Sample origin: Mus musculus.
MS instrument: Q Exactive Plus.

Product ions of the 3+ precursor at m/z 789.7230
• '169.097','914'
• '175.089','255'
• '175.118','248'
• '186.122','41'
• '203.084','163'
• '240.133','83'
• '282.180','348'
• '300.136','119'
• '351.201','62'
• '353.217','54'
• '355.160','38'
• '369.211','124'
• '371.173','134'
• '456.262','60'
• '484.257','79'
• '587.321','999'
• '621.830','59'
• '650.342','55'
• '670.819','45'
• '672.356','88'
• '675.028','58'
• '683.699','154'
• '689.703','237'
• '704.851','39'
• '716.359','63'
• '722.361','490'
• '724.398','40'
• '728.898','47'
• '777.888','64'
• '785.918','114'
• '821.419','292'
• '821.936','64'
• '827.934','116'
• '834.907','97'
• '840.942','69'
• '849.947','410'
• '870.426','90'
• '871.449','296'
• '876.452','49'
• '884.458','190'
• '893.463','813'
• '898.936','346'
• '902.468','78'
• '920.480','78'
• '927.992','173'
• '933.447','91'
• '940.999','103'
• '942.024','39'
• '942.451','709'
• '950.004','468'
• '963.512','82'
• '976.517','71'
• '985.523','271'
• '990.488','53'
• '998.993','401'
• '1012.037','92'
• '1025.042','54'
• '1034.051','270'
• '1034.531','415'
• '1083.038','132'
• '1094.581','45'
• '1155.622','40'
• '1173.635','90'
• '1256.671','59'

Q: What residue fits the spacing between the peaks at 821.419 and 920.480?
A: The gap is 99.061, which matches valine (V), residue mass 99.068.

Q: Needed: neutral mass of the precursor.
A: The calculation (m/z − 1.00728) × 3 returns 2366.147 Da.

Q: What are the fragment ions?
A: 175.12 y1 +R | 821.42 y7 | 920.48 y8 +V | 1173.64 y10 +PR | 587.32 y10(2+) | 670.82 y11(2+) +S(ph) | 777.89 y13(2+) +LT | 834.91 y14(2+) +N | 870.43 y15(2+) +A | 898.94 y16(2+) +G | 942.45 y17(2+) +S | 998.99 y18(2+) +L | 1083.04 y20(2+) +PA | 722.36 y20(3+) | 203.08 b2 +MA | 300.14 b3 +P | 371.17 b4 +A | 484.26 b5 +L | 902.47 y8-18 | 1155.62 y10-18 | 621.83 y11-98(2+) | 672.36 y12-98(2+) | 728.90 y13-98(2+) | 785.92 y14-98(2+) | 849.95 y16-98(2+) | 893.46 y17-98(2+) | 933.45 y17-18(2+) | 950.00 y18-98(2+) | 985.52 y19-98(2+) | 1034.05 y20-98(2+) | 175.09 a2 | 456.26 a5 | 169.10 internal AP | 240.13 internal APA | 282.18 internal PAL | 353.22 internal APAL | 369.21 internal PALS

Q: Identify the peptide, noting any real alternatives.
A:
#1 MAPALSGANLTS(ph)PRVPLSAYDR (0.98)